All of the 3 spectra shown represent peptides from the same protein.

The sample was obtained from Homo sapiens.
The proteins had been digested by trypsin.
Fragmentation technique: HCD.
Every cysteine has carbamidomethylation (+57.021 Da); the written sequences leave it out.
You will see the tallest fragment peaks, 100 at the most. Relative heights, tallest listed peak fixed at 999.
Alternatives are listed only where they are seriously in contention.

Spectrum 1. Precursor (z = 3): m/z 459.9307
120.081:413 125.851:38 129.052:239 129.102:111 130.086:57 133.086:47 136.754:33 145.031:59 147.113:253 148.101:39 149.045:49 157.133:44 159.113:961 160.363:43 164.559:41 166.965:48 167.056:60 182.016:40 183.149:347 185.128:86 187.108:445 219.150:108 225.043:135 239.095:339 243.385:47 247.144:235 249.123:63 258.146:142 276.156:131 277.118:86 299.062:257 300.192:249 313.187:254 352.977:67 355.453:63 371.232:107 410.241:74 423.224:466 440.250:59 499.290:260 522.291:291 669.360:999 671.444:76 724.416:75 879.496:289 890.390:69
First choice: SVIAQPIFVFEK, 99%
Annotated peaks: 147.113 y1, 276.156 y2, 423.224 y3, 522.291 y4, 669.360 y5, 879.496 y7, 440.250 y7++, 187.108 b2, 300.192 b3, 371.232 b4, 499.290 b5, 129.102 y1-H2O, 130.086 y1-NH3, 258.146 y2-H2O, 159.113 a2, 157.133 internal IA-CO, 185.128 internal IA, 219.150 internal FV-CO, 247.144 internal FV, 249.123 internal FE-CO, 277.118 internal FE, 313.187 internal IAQ, 410.241 internal IAQP, 120.081 immonium F

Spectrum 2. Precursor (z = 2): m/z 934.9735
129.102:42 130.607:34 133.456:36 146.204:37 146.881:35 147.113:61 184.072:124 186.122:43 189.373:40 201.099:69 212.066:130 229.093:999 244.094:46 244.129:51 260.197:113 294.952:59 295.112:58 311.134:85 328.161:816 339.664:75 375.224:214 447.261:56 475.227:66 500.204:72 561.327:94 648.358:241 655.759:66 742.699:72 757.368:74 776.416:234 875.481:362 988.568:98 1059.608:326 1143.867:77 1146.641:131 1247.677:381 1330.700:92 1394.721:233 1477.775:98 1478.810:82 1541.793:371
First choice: NNVFM(+15.99)TSALVQSSVDIK, 99%
Annotated peaks: 147.113 y1, 260.197 y2, 375.224 y3, 561.327 y5, 648.358 y6, 776.416 y7, 875.481 y8, 988.568 y9, 1059.608 y10, 1146.641 y11, 1247.677 y12, 1394.721 y13, 1541.793 y14, 229.093 b2, 328.161 b3, 475.227 b4, 129.102 y1-H2O, 212.066 b2-NH3, 311.134 b3-NH3, 201.099 a2, 295.112 internal FM(+15.99)

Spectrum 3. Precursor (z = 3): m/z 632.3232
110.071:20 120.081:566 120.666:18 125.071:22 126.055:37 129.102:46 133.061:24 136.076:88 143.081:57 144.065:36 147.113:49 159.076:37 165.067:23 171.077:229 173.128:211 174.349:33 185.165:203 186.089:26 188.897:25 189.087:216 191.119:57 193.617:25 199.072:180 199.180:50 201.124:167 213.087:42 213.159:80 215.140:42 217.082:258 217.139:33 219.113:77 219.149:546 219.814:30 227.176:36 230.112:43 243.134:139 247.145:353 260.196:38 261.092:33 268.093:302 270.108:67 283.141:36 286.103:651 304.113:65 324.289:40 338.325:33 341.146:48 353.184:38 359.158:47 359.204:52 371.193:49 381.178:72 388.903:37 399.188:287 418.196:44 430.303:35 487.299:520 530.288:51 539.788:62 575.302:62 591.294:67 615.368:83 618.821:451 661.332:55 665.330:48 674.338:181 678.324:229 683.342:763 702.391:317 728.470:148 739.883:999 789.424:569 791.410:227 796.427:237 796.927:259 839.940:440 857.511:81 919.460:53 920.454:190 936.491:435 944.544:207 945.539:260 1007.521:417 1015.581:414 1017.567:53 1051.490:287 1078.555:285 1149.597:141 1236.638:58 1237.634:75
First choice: N(+0.98)TSLIESAAAFSSQPSRK, 99%
Annotated peaks: 147.113 y1, 487.299 y4, 702.391 y6, 789.424 y7, 936.491 y8, 1007.521 y9, 1078.555 y10, 539.788 y10++, 1149.597 y11, 575.302 y11++, 1236.638 y12, 618.821 y12++, 683.342 y13++, 739.883 y14++, 796.427 y15++, 839.940 y16++, 217.082 b2, 304.113 b3, 530.288 b5, 129.102 y1-H2O, 919.460 y8-NH3, 674.338 y13-H2O++, 199.072 b2-H2O, 286.103 b3-H2O, 399.188 b4-H2O, 189.087 a2, 143.081 internal AA, 159.076 internal SA, 173.128 internal SL-CO, 191.119 internal AF-CO, 199.180 internal LI-CO, 201.124 internal SL, 215.140 internal IE-CO, 219.113 internal AF, 227.176 internal LI, 230.112 internal SAA, 243.134 internal IE, 359.158 internal ESAA, 120.081 immonium F, 796.927 y15++ iso1, 1237.634 y12 iso1

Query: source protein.
Ran-binding protein 3-like (RANBP3L, Q86VV4).

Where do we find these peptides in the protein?
SVIAQPIFVFEK (33-44), NNVFMTSALVQSSVDIK (93-109), NTSLIESAAAFSSQPSRK (264-281).

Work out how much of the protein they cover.
47 of 465 residues, which is 10%.